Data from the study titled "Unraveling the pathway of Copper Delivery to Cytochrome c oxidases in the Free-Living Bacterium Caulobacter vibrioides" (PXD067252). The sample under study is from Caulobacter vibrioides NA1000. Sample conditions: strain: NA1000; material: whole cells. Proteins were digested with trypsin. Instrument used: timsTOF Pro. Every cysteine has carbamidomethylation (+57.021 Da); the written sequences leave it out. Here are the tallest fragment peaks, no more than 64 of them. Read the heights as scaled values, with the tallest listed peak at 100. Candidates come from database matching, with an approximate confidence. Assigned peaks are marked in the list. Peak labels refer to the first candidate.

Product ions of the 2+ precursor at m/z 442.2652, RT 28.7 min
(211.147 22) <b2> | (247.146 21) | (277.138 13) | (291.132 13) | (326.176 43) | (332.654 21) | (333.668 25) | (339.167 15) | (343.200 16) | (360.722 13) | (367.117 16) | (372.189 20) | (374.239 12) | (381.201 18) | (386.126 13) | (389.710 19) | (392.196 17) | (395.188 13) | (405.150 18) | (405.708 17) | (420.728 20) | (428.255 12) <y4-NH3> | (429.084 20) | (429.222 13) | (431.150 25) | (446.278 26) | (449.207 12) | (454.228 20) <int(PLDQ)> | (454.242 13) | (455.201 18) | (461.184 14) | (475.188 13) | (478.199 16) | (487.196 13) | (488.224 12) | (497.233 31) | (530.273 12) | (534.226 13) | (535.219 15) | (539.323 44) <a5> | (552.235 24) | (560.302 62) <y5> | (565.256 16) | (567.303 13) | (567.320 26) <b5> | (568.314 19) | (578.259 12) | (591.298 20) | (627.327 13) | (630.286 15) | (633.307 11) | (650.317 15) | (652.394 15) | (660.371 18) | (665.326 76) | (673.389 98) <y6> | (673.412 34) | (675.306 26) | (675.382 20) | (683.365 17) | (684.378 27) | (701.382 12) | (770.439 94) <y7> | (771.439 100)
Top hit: IPLDQIGK (very high)
Theoretical neutral mass: 882.5175 Da
Share of listed intensity explained: 25%
Cleavages seen: 4 of 7
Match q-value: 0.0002
Source protein: Cation/multidrug efflux pump acrB4 (acrB4, A0A0H3C9A9)
Protein positions: 781-788
Taxon: Caulobacter vibrioides